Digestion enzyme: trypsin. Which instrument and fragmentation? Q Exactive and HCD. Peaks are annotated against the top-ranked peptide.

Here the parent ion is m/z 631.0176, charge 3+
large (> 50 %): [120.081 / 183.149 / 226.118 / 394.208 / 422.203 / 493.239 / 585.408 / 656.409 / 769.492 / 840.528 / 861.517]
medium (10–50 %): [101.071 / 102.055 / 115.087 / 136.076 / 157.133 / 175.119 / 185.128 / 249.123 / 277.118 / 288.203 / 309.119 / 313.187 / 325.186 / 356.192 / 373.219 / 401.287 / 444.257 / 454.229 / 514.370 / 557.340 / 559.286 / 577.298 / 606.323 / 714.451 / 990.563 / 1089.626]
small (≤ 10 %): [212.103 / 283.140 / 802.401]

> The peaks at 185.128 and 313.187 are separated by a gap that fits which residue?
The residue mass of glutamine (Q) is 128.059, which matches the gap of 128.059.

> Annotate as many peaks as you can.
175.119 [y1+], 288.203 [y2+], 401.287 [y3+], 514.370 [y4+], 585.408 [y5+], 714.451 [y6+], 861.517 [y7+], 990.563 [y8+], 1089.626 [y9+], 185.128 [b2+], 313.187 [b3+], 577.298 [b5+], 802.401 [b7+], 559.286 [b5-H2O+], 157.133 [a2+], 325.186 [internal-PQV], 454.229 [internal-PQVE], 101.071 [Q immonium], 102.055 [E immonium], 120.081 [F immonium], 136.076 [Y immonium]

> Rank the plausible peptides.
LAQTYPQVEFEALLIR (prob. 99%)

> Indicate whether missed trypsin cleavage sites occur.
No, none.

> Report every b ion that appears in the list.
b2, b3, b5 and b7.

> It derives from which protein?
Signal recognition particle subunit SRP72 (Srp72, Q5BHY9), residues 323 to 338.

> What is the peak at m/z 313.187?
The peak at m/z 313.187 is assigned to b3+, which represents the first 3 residues (LAQ), charge 1+.